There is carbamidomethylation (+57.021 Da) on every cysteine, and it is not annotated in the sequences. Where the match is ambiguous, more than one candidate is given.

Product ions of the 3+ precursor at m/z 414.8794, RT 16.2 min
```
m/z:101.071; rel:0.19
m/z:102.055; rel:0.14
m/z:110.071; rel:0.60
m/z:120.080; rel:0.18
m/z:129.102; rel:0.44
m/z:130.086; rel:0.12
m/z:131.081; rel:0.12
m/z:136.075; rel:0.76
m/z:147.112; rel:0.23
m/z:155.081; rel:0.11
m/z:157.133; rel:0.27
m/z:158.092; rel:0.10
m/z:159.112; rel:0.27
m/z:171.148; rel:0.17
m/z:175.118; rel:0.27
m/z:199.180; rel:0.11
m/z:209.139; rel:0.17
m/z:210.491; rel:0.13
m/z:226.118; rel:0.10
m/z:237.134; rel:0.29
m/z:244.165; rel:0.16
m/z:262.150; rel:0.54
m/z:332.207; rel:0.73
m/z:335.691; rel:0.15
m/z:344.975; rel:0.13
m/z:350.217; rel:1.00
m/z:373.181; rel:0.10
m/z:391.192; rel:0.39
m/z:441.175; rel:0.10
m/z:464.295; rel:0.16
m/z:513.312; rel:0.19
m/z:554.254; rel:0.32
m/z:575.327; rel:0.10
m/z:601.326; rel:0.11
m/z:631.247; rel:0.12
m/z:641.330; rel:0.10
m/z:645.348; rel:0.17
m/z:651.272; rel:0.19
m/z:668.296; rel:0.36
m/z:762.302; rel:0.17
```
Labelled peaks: y1 +R = 175.118, y2 +S = 262.150, y3 +E = 391.192, y4 +Y = 554.254, y5 +N = 668.296, b2 +HV = 237.134, b3 +L = 350.217, b5 +PQ = 575.327, y1-NH3 = 158.092, y3-H2O = 373.181, y5-NH3 = 651.272, b3-H2O = 332.207, a2 = 209.139, int PQ = 226.118, imm(Q) = 101.071, imm(E) = 102.055, imm(H) = 110.071, imm(Y) = 136.075
Potential peptides:
- HVLPQNYESR [0.99]
Modified residues: none; Molecular formula: C54H83N17O17; Intensity explained: 63%; Cleavages seen: 7 of 9; Precursor neutral mass: 1241.616 Da

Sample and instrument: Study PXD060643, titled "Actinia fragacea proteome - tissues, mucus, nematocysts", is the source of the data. Sample species: Actinia fragacea. Sample details: extract: SDT buffer protein extract, trypsin digest. Cleavage enzyme: trypsin. Data were collected on Q Exactive HF.